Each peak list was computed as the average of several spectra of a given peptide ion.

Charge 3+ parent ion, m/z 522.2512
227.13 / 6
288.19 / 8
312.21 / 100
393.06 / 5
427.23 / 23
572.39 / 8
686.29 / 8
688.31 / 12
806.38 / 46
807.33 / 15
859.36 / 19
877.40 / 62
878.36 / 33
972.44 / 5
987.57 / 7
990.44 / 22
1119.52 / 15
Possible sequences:
#1 LNFAEIATYN(deam)DHR, probability 99%
Modified residues: deamidation on N10
Formula: C69H101N19O23
Intensity explained: 92%
Cleavages seen: 6 of 12
Protein match: 3-phosphoshikimate 1-carboxyvinyltransferase (aroA, P0A6D3)
Location: 374-386
Order not shown by the fragments: L1-A4, T8-N10, H12-R13
Assignments:
227.13 / 6 "unassigned"
288.19 / 8 "b5++"
312.21 / 100 "y2"
393.06 / 5 "unassigned"
427.23 / 23 "y3"
572.39 / 8 "unassigned"
686.29 / 8 "unassigned"
688.31 / 12 "b6 or y5-NH3"
806.38 / 46 "y6"
807.33 / 15 "y6 isotope"
859.36 / 19 "y7-H2O"
877.40 / 62 "y7"
878.36 / 33 "y7 isotope"
972.44 / 5 "y8-H2O"
987.57 / 7 "unassigned"
990.44 / 22 "y8"
1119.52 / 15 "y9"

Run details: organism=Escherichia coli. For these spectra the fragmentation method was HCD. Expect fragment mass errors of up to 0.5 m/z.